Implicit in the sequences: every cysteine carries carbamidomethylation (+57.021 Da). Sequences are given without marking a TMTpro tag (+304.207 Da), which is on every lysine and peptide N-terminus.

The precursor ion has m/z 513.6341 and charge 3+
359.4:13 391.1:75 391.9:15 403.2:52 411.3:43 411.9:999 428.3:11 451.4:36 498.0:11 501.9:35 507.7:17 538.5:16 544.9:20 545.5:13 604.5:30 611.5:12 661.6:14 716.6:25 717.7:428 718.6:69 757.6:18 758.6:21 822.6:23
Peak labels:
451.4: y1
822.6: y4
411.9: y4^2+
604.5: b3
717.7: b4
718.6: b4 13C
Suggested sequence: VEAIPNCK (confidence 98%)
Modified residues: only the fixed ones
Chemical formula: C55[13C]14H117N13[15N]4O19S
Precursor error: +1.4 ppm
Matched intensity: 79%
Bonds covered: 3 of 7
Order taken from the database: V1-A3, P5-C7

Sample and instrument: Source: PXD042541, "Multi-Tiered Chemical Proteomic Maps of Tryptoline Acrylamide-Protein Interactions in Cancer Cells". The sample was sourced from Homo sapiens. Recorded for this sample: strain: Ramos; material: cells. Proteolysis: trypsin. Ions fragmented via CID. Fragments were measured at unit resolution, so match them within 0.5 m/z.